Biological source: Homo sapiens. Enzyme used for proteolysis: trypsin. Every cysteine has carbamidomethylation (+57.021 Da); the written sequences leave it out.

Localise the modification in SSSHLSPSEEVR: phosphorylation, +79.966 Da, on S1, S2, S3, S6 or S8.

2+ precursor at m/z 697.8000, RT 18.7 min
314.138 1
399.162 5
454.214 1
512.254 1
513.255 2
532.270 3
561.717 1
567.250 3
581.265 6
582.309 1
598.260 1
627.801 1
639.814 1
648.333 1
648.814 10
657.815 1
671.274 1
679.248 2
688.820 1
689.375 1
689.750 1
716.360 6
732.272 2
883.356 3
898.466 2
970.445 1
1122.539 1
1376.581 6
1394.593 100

The modification sits at S6, so the peptide is SSSHLS(ph)PSEEVR. Agreement with b(6) at 679.248 and y(6) at 716.360 is found for S6 but not for S8. Localization to S6 is in line with b(4) at 399.162, y(9)++ at 567.250 and y(7) at 883.356; localization to S3 is not. b(4) at 399.162, y(9)++ at 567.250 and y(7) at 883.356 can be matched with the modification on S6, but not with it on S2.

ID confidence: very strong, 99%
Peak annotations:
532.270: y(4)
716.360: y(6)
883.356: y(7)
567.250: y(9)++
399.162: b(4)
512.254: b(5)
679.248: b(6)
898.466: y(8)-H3PO4
1122.539: y(10)-H3PO4
581.265: b(6)-H3PO4
648.814: prec-H3PO4++
1394.593: prec